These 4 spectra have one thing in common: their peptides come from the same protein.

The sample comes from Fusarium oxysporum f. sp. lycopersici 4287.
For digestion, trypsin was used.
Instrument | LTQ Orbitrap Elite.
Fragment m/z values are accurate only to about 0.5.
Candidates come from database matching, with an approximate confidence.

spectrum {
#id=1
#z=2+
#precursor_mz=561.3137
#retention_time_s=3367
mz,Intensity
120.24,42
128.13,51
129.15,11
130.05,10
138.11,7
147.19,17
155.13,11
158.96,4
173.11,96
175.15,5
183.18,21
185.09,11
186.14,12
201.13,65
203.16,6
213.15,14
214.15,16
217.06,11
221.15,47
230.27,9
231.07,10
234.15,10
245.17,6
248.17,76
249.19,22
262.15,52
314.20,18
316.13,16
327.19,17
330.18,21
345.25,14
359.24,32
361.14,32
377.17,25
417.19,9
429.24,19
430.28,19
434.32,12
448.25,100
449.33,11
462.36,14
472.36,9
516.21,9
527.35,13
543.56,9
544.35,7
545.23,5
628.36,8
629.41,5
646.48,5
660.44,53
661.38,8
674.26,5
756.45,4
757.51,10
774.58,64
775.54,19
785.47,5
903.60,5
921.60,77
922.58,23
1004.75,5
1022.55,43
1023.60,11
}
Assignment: VTFNVIAETK
Match probability: 99%
Ion assignments: 448.25 y4; 173.11 a2; 921.60 y8; 248.17 y2; 201.13 b2; 774.58 y7; 660.44 y6; 1022.55 y9; 120.24 immonium F; 359.24 y3-H2O; 377.17 y3; 922.58 y8 iso1; 330.18 b3-H2O; 183.18 b2-H2O; 775.54 y7 iso1; 147.19 y1; 462.36 b4; 434.32 a4; 449.33 y4 iso1; 1023.60 y9 iso1; 231.07 y2-NH3; 661.38 y6 iso1; 903.60 y8-H2O; 674.26 b6; 646.48 a6; 756.45 y7-H2O

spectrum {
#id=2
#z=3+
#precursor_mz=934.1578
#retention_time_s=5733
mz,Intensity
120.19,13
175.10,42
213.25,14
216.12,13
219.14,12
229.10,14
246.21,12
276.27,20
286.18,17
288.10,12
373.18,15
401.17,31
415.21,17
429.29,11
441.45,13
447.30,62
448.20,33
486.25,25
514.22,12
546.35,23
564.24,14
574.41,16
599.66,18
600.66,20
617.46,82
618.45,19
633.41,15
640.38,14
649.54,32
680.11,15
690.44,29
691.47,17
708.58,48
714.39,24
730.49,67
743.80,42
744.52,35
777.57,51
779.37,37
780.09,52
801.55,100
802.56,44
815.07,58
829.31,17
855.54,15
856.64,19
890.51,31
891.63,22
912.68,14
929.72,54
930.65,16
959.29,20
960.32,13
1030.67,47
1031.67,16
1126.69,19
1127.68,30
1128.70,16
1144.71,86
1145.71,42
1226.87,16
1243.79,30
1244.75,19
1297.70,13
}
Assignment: IGDDINNLNKEAFLVNTQAIANSVAR
Match probability: 99%
Ion assignments: 801.55 y8; 1144.71 y11; 617.46 y6; 730.49 y7; 929.72 y9; 1030.67 y10; 802.56 y8 iso1; 175.10 y1; 1145.71 y11 iso1; 779.37 b14(2+); 649.54 b12(2+) or y18(3+); 401.17 b4; 1127.68 y11-NH3; 1243.79 y12; 546.35 y5; 618.45 y6 iso1; 1126.69 y11-H2O; 1244.75 y12 iso1; 829.31 b15(2+); 286.18 b3; 930.65 y9 iso1; 1128.70 y11-NH3 iso1; 1031.67 y10 iso1; 855.54 b8; 1297.70 b12; 120.19 immonium F; 514.22 b5; 246.21 y2

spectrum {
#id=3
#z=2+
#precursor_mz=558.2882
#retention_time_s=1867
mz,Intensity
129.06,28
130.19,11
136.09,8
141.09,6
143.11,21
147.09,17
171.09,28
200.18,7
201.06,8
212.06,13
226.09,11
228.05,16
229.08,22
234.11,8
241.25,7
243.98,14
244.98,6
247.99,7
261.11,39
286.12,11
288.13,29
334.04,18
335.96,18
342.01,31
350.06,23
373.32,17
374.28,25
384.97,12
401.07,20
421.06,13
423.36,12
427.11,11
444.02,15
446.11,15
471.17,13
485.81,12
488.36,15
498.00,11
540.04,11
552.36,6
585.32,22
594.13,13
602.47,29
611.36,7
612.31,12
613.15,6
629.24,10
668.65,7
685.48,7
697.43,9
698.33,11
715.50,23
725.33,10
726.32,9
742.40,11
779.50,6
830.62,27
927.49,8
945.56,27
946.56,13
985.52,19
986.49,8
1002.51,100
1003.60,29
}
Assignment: IGDDINNLNK
Match probability: 99%
Ion assignments: 1002.51 y9; 261.11 y2; 602.47 y5; 1003.60 y9 iso1; 171.09 b2; 129.06 y1-H2O; 945.56 y8; 830.62 y7; 374.28 y3; 715.50 y6; 585.32 y5-NH3; 143.11 a2; 401.07 b4; 985.52 y9-NH3; 373.32 a4; 147.09 y1; 488.36 y4; 946.56 y8 iso1; 742.40 b7; 286.12 b3; 725.33 b7-NH3; 986.49 y9-NH3 iso1; 927.49 y8-H2O; 611.36 b6-NH3

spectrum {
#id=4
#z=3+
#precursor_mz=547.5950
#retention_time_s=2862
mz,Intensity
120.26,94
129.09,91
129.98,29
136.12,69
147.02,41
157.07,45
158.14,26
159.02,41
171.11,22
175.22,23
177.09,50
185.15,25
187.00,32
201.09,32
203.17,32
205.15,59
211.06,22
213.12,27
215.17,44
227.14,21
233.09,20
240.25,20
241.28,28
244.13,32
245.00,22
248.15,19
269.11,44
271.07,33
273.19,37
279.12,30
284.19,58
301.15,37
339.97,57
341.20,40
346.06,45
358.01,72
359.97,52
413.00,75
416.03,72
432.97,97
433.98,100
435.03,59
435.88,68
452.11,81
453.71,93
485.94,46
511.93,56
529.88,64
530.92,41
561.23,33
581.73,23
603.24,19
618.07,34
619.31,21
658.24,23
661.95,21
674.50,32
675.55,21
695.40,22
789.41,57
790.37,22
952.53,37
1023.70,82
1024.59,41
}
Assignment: FGGEAGVAYDINYHK
Match probability: 99%
Ion assignments: 120.26 immonium F; 129.09 y1-H2O; 1023.70 y8; 136.12 immonium Y; 205.15 b2; 284.19 y2; 789.41 y6; 177.09 a2; 1024.59 y8 iso1; 147.02 y1; 952.53 y7; 561.23 y4; 674.50 y5; 790.37 y6 iso1

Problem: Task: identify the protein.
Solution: Peptide hydrolase (FOXG_09102, A0A0J9VAF2).

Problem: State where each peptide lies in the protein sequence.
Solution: VTFNVIAETK (225-234), FGGEAGVAYDINYHK (407-421), IGDDINNLNK (422-431), IGDDINNLNKEAFLVNTQAIANSVAR (422-447).

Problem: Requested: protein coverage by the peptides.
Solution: 51 of 491 amino acid residues (10%).